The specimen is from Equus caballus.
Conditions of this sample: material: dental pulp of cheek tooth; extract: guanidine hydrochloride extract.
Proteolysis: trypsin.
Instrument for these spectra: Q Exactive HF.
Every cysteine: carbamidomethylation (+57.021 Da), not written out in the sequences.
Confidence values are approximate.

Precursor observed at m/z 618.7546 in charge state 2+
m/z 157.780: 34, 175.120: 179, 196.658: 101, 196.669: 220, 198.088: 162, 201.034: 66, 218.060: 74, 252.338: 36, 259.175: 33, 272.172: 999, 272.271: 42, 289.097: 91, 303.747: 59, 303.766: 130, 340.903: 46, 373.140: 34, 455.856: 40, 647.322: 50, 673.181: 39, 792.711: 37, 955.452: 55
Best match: GCAADDIM[Oxidation]DPR [99%]
Modified residues: oxidation on M8 | Mass error: +2.9 ppm | Share of listed intensity explained: 57% | Observed mass: 1235.495 Da | Order not shown by the fragments: G1-C2, A4-D6, I7-D9
Fragment annotation:
- 175.120: y1
- 218.060: b2
- 272.172: y2
- 289.097: b3
- 647.322: y5
- 955.452: y9-CH4SO